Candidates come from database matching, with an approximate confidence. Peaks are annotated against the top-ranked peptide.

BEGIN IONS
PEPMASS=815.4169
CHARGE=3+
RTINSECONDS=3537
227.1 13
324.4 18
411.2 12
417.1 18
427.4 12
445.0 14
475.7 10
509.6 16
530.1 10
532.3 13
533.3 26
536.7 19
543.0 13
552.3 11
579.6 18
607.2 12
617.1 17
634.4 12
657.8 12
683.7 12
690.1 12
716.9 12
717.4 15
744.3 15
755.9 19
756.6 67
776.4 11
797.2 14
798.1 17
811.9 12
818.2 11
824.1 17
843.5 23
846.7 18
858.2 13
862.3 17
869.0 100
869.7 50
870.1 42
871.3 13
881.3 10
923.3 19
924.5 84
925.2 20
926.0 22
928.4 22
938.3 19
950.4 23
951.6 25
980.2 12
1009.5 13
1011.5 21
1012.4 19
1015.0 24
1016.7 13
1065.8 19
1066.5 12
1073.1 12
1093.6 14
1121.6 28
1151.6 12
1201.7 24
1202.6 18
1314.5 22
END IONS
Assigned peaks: 417.1 b4 or y3-H2O | 427.4 y7^2 | 475.7 y8^2 | 532.3 y4 | 657.8 y11^2 | 690.1 b6-H2O | 755.9 y13^2 | 869.0 y15^2 | 950.4 y8 | 1015.0 y17^2 | 1201.7 y10 | 1202.6 y10 M+1 | 1314.5 y11
Assignment: SVDDYQPEPVIHNPHALPLFR
Confidence: 99%
Alternatives: none
Modifications: none
Elemental formula: C112H166N30O32
Monoisotopic mass: 2443.2284 Da
Intensity explained: 24%
Backbone bonds with an ion: 8 of 20
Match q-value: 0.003
Residues whose order the peaks leave open: S1-D4, Y5-Q6, P7-E8, P9-V10, H12-N13, H15-L17, P18-R21

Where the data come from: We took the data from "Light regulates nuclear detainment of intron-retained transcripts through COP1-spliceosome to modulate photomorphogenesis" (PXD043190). The sample was taken from Arabidopsis thaliana. Recorded for this sample: genotype: DCS6 overexpression (YFP tag); treatment: immunoprecipitation bait DCS6 (YFP tag). Digestion enzyme: trypsin. The spectra come from Orbitrap Fusion, and fragmentation was by HCD. Low-resolution MS/MS; allow 0.5 m/z on fragment masses.